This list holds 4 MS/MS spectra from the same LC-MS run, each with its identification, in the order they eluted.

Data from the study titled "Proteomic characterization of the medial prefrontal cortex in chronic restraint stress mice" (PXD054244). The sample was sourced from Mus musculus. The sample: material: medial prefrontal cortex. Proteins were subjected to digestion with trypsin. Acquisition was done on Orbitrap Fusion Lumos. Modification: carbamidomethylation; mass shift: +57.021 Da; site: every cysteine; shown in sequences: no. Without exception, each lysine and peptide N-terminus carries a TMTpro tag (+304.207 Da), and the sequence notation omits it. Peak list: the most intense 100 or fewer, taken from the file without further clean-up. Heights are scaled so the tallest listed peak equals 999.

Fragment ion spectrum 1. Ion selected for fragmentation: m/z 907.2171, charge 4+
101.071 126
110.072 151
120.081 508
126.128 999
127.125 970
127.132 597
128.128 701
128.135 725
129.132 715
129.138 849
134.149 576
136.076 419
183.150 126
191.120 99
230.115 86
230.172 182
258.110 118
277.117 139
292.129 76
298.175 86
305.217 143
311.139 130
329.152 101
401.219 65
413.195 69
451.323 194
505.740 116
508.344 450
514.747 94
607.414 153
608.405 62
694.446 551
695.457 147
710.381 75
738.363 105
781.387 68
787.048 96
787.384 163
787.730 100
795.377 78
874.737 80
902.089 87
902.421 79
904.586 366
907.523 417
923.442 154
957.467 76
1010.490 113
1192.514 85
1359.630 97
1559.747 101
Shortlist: {"WSCGQSYGEVTHKDDMMTPISVGK": "90%"}
Precursor mass error: +5.4 ppm; Explained intensity: 74%; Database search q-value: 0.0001; Species: Mus musculus; Order not fixed by the main ion series: W1-C3, S6-D15, M16-T18, P19-I20
Peak assignments: 101.071 Imm-Q, 110.072 Imm-H, 126.128 reporter, 127.125 reporter, 127.132 reporter, 128.128 reporter, 128.135 reporter, 129.132 reporter, 129.138 reporter, 134.149 reporter, 136.076 Imm-Y, 298.175 internal PIS, 305.217 cleaved tag, 451.323 y1+, 508.344 y2+, 607.414 y3+, 694.446 y4+, 738.363 b3+, 787.048 b15+++, 787.384 b15+++ iso1, 795.377 b4+, 904.586 y6+, 923.442 b5+, 1559.747 b22++

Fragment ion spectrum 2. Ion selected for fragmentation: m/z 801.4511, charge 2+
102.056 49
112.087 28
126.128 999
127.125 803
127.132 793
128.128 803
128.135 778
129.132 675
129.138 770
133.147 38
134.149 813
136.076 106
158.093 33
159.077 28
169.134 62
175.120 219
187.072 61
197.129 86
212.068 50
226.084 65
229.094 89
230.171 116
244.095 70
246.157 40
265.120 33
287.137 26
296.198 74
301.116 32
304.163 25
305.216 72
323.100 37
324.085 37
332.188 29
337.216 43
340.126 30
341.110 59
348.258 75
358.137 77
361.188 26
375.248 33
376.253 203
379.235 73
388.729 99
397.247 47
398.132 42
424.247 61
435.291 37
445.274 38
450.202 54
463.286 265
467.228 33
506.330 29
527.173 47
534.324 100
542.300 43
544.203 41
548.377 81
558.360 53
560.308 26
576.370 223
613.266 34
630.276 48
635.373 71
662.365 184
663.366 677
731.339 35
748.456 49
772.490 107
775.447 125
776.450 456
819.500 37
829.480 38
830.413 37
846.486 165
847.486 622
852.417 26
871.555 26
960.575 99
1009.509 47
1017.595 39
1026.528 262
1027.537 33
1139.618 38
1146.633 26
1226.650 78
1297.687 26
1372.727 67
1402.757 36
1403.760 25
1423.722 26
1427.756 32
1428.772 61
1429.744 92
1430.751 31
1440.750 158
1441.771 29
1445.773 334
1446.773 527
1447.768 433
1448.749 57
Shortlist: {"ASIPVVTYYER": "99%"}
Precursor mass error: +5.7 ppm; Explained intensity: 59%; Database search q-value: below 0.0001; Species: Mus musculus; Order not fixed by the main ion series: P4-V5, T7-Y8
Peak assignments: 102.056 Imm-E, 112.087 Imm-R-NH3, 126.128 reporter, 127.125 reporter, 127.132 reporter, 128.128 reporter, 128.135 reporter, 129.132 reporter, 129.138 reporter, 133.147 reporter, 134.149 reporter, 136.076 Imm-Y, 158.093 y1-NH3+, 175.120 y1+, 287.137 y2-NH3+, 296.198 internal PVV, 304.163 y2+, 305.216 cleaved tag, 348.258 a1+, 376.253 b1+, 397.247 internal SIPV, 435.291 a2+, 445.274 b2-H2O+, 450.202 y3-NH3+, 463.286 b2+, 467.228 y3+, 548.377 a3+, 558.360 b3-H2O+, 560.308 internal PVVTY, 576.370 b3+, 613.266 y4-NH3+, 731.339 y5+, 772.490 b5+, 830.413 y6+, 871.555 b6+, 1009.509 y8-NH3+, 1026.528 y8+, 1027.537 y8+ iso1, 1139.618 y9+, 1226.650 y10+

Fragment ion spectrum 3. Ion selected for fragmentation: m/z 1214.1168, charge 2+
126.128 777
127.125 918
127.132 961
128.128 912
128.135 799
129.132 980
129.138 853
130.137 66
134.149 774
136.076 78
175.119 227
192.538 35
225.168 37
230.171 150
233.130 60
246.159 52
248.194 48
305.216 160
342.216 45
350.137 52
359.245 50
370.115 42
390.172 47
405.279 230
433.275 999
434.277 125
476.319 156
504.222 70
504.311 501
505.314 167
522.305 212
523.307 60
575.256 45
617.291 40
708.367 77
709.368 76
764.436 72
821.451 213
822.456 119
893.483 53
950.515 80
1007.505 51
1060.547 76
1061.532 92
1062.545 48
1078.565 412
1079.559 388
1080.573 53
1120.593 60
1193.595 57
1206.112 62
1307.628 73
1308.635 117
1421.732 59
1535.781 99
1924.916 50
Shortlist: {"QAPYENLNDQELGEYLAR": "99%"}
Precursor mass error: +6.3 ppm; Explained intensity: 93%; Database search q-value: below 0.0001; Species: Mus musculus; Order not fixed by the main ion series: P3-Y4, G13-E14
Peak assignments: 126.128 reporter, 127.125 reporter, 127.132 reporter, 128.128 reporter, 128.135 reporter, 129.132 reporter, 129.138 reporter, 130.137 reporter, 134.149 reporter, 136.076 Imm-Y, 175.119 y1+, 246.159 y2+, 305.216 cleaved tag, 342.216 y3-NH3+, 350.137 internal GEY, 359.245 y3+, 405.279 a1+, 433.275 b1+, 434.277 b1+ iso1, 476.319 a2+, 504.311 b2+, 505.314 b2+ iso1, 522.305 y4+, 523.307 y4+ iso1, 617.291 internal PYENL, 708.367 y6+, 764.436 b4+, 821.451 y7+, 822.456 y7+ iso1, 893.483 b5+, 950.515 y8+, 1007.505 b6+, 1060.547 y9-H2O+, 1061.532 y9-NH3+, 1078.565 y9+, 1079.559 y9+ iso1, 1120.593 b7+, 1193.595 y10+, 1307.628 y11+, 1308.635 y11+ iso1

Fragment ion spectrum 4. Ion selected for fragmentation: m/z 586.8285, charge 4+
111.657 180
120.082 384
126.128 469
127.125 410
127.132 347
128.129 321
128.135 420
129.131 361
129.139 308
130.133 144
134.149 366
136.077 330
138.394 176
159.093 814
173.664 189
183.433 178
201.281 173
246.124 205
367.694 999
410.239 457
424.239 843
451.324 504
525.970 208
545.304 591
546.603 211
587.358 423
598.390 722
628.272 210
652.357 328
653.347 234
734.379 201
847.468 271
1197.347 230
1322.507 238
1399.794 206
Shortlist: {"HYEILEVDVASWFK": "90%"}
Precursor mass error: +3.8 ppm; Explained intensity: 72%; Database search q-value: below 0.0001; Species: Mus musculus; Order not fixed by the main ion series: H1-E3, L5-E6, V7-D8, V9-W12
Peak assignments: 120.082 Imm-F, 126.128 reporter, 127.125 reporter, 127.132 reporter, 128.129 reporter, 128.135 reporter, 129.131 reporter, 129.139 reporter, 130.133 reporter, 134.149 reporter, 136.077 Imm-Y, 159.093 Imm-W, 367.694 b3++, 424.239 b4++, 451.324 y1+, 545.304 b6++, 598.390 y2+, 652.357 b8++, 734.379 b3+, 847.468 b4+